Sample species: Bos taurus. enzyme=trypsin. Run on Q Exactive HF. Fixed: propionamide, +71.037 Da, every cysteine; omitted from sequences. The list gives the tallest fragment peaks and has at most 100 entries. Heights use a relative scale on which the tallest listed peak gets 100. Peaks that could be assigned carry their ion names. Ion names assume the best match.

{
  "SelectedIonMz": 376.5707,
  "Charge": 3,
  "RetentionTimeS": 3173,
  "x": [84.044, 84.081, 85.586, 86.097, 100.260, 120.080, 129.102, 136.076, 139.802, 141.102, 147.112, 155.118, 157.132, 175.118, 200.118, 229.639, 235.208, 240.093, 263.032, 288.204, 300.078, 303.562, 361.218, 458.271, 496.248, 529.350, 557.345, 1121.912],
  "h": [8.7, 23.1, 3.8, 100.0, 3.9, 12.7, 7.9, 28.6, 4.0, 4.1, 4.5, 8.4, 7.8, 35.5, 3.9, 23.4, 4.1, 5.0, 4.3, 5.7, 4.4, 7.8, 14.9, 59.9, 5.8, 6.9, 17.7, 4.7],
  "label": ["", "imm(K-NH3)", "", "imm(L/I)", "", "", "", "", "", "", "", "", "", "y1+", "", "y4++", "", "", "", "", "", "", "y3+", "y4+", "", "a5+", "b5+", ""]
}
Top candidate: KIMLALPSVR
Conf.: 90%
Molecular formula: C51H94N14O12S; Mass error: +0.6 ppm; Explained intensity: 67%; Cleavages seen: 4 of 9; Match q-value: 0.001; Measured neutral mass: 1126.690 Da; Order not shown by the fragments: K1-A5, S8-V9